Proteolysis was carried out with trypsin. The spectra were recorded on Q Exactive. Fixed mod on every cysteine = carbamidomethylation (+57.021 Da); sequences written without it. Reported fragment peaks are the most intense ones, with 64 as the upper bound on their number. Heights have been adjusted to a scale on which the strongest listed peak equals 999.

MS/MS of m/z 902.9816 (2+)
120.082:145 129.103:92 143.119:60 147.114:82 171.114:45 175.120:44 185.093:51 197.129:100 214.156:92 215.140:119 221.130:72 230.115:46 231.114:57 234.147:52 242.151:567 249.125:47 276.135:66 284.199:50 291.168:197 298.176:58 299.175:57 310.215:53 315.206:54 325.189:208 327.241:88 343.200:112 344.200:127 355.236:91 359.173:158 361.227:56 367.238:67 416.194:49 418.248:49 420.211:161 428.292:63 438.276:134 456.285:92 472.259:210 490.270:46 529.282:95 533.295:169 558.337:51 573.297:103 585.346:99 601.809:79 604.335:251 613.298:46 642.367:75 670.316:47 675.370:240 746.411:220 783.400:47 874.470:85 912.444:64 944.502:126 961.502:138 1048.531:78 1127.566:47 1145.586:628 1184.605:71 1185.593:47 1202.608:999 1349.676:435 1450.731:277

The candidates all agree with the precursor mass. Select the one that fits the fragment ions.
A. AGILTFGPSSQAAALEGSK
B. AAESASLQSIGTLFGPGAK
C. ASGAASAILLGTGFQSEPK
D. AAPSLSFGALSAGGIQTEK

Best fit: A

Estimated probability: 99%
Annotated peaks: 1202.61 y(13), 1145.59 y(12), 242.15 b(3), 1349.68 y(14), 1450.73 y(15), 604.34 y(6), 675.37 y(7), 746.41 y(8), 291.17 y(3), 533.30 y(5), 420.21 y(4), 120.08 imm(F), 961.50 y(10), 438.28 b(5)-H2O, 215.14 int LT, 573.30 y(12)++, 197.13 int LT-H2O, 585.35 b(6)-H2O, 456.29 b(5), 214.16 a(3), 129.10 y(1)-H2O, 355.24 b(4), 327.24 a(4), 874.47 y(9), 147.11 y(1), 601.81 y(13)++, 1048.53 y(11), 642.37 b(7)-H2O, 221.13 int TF-CO, 1184.61 b(13)-NH3, 428.29 a(5), 143.12 int GI-CO, 231.11 int TF-H2O, 234.15 y(2), 185.09 int PS, 284.20 int GIL, 1127.57 y(12)-H2O, 249.13 int TF, 1185.59 y(13)-NH3, 171.11 int GI